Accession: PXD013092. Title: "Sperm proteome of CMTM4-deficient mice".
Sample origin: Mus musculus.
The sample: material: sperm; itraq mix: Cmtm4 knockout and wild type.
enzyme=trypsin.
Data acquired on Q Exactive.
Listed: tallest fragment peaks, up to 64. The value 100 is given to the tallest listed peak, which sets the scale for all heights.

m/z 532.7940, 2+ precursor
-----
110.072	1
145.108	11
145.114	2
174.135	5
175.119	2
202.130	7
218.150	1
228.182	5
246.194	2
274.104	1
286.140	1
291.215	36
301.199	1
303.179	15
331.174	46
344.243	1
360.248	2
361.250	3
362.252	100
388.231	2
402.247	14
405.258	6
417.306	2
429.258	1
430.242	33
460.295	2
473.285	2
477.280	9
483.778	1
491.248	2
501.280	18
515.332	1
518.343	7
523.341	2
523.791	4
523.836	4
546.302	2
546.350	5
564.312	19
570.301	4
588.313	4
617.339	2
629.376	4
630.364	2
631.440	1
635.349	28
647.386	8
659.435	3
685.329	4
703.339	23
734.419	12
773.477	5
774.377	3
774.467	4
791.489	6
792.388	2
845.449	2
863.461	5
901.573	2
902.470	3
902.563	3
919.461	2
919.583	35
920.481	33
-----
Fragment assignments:
mz,ion
291.215,y1 +K(itraq4)
362.252,y2 +A
477.280,y3 +D
564.312,y4 +S
635.349,y5 +A
734.419,y6 +V
863.461,y7 +E
202.130,b1 +(itraq4)-G
331.174,b2 +E
430.242,b3 +V
501.280,b4 +A
588.313,b5 +S
703.339,b6 +D
774.377,b7 +A
344.243,y2-H2O
546.302,y4-H2O
617.339,y5-H2O
845.449,y7-H2O
570.301,b5-H2O
685.329,b6-H2O
174.135,a1
303.179,a2
402.247,a3
473.285,a4
523.791,precursor-H2O(2+)
274.104,internal ASD
145.108,tag ion
Peptide: (itraq4)-GEVASDAK(itraq4)
Estimated confidence: secure
Modifications: an iTRAQ 4-plex tag on the N-terminus and an iTRAQ 4-plex tag on K8; Chemical formula: C39[13C]6H77N11[15N]2O16; Calculated mass: 1063.5753 Da; Error: -1.8 ppm; Share of listed intensity explained: 71%; Backbone bonds with an ion: 7 of 7; Source protein: Galectin-1 (Lgals1, P16045); Position in protein: 22-29; Observed mass: 1063.573 Da